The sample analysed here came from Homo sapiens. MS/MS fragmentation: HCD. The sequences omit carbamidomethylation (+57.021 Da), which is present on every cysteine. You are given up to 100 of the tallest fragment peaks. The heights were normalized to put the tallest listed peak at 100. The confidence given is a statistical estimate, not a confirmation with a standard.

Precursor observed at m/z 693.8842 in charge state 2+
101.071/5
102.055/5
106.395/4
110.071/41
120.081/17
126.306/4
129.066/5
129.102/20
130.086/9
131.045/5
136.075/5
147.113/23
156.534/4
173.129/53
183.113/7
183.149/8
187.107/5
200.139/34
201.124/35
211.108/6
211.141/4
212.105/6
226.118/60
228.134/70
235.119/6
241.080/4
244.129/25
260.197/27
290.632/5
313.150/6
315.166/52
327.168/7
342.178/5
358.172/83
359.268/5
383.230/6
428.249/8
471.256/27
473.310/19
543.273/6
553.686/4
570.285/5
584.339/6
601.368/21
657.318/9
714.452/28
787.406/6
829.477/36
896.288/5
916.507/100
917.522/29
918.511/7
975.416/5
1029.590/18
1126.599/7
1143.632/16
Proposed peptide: (carb)-SINLSDIQNVLK, very high, 99%
Modified residues: carbamylation on the N-terminus
Monoisotopic mass: 1385.7514 Da
Mass error: +1.7 ppm
Share of listed intensity explained: 78%
Cleavages seen: 11 of 11
From protein: Zinc finger E-box-binding homeobox 1 (ZEB1, P37275)
Protein positions: 406-417
Measured neutral mass: 1385.754 Da
Order not fixed by the main ion series: none
Fragment assignments: 916.507 y8+, 358.172 b3+, 228.134 internal-IN, 226.118 b2-H2O+, 173.129 internal-LS-CO, 315.166 internal-NLS, 829.477 y7+, 201.124 internal-LS, 200.139 internal-IN-CO, 714.452 y6+, 471.256 b4+, 260.197 y2+, 244.129 b2+, 147.113 y1+, 601.368 y5+, 129.102 y1-H2O+, 473.310 y4+, 1029.590 y9+, 1143.632 y10+, 130.086 y1-NH3+, 428.249 internal-INLS, 183.113 internal-LS-H2O, 1126.599 y10-NH3+, 584.339 y5-NH3+, 101.071 imm Q, 131.045 b1+, 359.268 y3+, 342.178 internal-QNV